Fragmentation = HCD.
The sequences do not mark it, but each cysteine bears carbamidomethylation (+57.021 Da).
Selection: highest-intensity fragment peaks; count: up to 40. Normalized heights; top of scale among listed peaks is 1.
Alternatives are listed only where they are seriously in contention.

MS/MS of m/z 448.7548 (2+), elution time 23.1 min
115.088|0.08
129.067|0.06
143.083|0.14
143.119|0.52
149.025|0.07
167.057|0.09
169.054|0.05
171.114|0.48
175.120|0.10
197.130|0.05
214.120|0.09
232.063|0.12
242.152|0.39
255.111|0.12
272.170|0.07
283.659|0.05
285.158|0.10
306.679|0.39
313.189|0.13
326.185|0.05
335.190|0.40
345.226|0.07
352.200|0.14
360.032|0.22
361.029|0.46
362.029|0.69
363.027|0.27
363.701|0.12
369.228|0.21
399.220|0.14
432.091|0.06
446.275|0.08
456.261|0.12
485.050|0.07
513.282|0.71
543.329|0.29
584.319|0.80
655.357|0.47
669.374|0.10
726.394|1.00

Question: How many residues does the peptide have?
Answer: It contains 10 residues.

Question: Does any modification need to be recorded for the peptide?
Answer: No modifications to list.

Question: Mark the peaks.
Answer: 175.12 = y1 +R; 369.23 = y3 +PP; 456.26 = y4 +S; 513.28 = y5 +G; 584.32 = y6 +A; 655.36 = y7 +A; 726.39 = y8 +A; 363.70 = y8++; 171.11 = b2 +AV; 242.15 = b3 +A; 313.19 = b4 +A; 352.20 = y3-NH3; 283.66 = y6-H2O++; 143.12 = a2; 115.09 = internal AA-CO; 129.07 = internal AG; 143.08 = internal AA; 214.12 = internal AAA

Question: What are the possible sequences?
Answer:
* AVAAAGSPPR, probability 0.99